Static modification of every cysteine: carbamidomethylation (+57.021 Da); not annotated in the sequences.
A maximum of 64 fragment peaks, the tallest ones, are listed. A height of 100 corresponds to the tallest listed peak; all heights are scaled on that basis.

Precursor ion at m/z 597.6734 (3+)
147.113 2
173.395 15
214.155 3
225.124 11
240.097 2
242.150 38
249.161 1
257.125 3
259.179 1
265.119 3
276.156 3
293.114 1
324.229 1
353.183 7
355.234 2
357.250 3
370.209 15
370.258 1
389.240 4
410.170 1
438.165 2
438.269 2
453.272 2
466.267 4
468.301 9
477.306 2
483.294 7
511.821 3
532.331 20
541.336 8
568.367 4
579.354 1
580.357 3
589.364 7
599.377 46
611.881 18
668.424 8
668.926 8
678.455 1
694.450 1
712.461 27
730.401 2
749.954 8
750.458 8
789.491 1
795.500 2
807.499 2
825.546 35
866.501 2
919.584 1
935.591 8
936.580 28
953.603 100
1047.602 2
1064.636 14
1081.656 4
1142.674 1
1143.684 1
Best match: EYYLSLARPLVEPLK [90%]
PTMs: none | Monoisotopic mass: 1789.9978 Da | Error: +0.3 ppm | Backbone bonds with an ion: 8 of 14 | Protein match: HTH tetR-type domain-containing protein (FEAC_06710, A0A0D8FYN1) | Location: 129-143 | Organism: Ferrimicrobium acidiphilum
Peak identities:
147.11  y1
357.25  y3
795.50  y7
511.82  y9 2+
568.37  y10 2+
611.88  y11 2+
668.42  y12 2+
749.95  y13 2+
293.11  b2
438.17  b3-H2O
265.12  a2
668.93  y12 2+ M+1
750.46  y13 2+ M+1

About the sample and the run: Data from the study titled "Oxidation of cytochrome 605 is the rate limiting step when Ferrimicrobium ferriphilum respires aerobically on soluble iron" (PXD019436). The sample was prepared from Ferrimicrobium acidiphilum DSM 19497. Peptides were produced with trypsin as the protease. Instrument: Orbitrap Fusion (fragmentation by HCD).